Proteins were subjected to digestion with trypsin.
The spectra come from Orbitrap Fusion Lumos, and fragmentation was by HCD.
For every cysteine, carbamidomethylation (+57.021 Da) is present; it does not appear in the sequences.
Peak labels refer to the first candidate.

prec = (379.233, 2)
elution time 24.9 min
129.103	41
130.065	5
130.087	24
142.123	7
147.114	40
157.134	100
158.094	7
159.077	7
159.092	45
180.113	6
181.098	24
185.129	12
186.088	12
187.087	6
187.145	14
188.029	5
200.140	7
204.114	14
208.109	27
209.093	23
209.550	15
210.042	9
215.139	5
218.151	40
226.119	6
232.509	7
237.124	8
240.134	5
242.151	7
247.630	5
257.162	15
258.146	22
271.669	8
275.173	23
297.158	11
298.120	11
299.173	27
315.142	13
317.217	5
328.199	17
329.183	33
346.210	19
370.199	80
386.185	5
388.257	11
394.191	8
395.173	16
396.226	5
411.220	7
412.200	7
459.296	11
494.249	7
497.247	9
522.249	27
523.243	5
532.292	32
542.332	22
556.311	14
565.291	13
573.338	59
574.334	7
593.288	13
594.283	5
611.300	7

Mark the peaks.
147.114	y1
275.173	y2
388.257	y3
459.296	y4
573.338	y5
185.129	b2
299.173	b3
129.103	y1-H2O
130.087	y1-NH3
257.162	y2-H2O
258.146	y2-NH3
556.311	y5-NH3
157.134	a2

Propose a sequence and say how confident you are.
AINAIQK
P(correct): 0.98
Not ruled out: none in contention

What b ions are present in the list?
b2 and b3.

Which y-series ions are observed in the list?
y1, y2, y3, y4 and y5.

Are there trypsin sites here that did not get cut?
It has none.